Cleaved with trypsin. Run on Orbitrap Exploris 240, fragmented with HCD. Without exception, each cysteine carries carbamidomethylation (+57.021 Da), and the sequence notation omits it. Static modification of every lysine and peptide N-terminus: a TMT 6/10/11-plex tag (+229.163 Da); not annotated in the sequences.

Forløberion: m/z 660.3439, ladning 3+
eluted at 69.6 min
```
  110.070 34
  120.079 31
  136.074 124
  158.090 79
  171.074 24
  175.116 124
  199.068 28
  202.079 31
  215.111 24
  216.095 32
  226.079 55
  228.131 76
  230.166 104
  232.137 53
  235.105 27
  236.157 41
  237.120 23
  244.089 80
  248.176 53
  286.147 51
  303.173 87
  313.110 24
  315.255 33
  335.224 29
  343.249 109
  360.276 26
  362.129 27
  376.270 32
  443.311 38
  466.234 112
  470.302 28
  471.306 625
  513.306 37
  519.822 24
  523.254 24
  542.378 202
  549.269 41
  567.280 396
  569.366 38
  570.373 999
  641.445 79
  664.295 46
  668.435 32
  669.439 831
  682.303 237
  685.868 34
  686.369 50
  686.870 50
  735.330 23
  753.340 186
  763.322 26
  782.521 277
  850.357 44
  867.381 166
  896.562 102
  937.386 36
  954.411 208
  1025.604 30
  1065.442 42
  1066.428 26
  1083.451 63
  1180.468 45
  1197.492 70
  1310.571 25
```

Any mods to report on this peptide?
No modification to report.

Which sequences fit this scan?
LQVVLNESNADTYAGR
Probability: 99%

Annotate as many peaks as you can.
570.373 = b3, 669.439 = b4, 471.306 = b2, 567.280 = y5, 782.521 = b5, 682.303 = y6, 954.411 = y9, 542.378 = a3, 753.340 = y7, 867.381 = y8, 136.074 = Imm-Y, 175.116 = y1, 466.234 = y4, 343.249 = b1, 230.166 = tag ion, 896.562 = b6, 303.173 = y3, 244.089 = NE internal, 158.090 = y1-NH3, 641.445 = a4, 228.131 = QV internal, 1197.492 = y11, 1083.451 = y10, 226.079 = NE-H2O internal, 232.137 = y2, 286.147 = y3-NH3, 664.295 = y6-H2O, 1180.468 = y11-NH3, 850.357 = y8-NH3, 1065.442 = y10-H2O, 549.269 = y5-H2O, 443.311 = a2, 937.386 = y9-NH3, 315.255 = a1, 216.095 = NE-CO internal, 202.079 = SN internal, 1025.604 = b7, 235.105 = YA internal, 1066.428 = y10-NH3, 1310.571 = y12, 215.111 = y2-NH3, 735.330 = y7-H2O

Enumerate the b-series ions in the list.
b1, b2, b3, b4, b5, b6 and b7.

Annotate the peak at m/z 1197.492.
m/z 1197.492 = y11; the last 11 residues (NESNADTYAGR), charge 1+.

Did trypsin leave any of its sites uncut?
None were missed.

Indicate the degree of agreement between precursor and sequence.
We calculate m/z 660.3514, so the error is -11.3 ppm.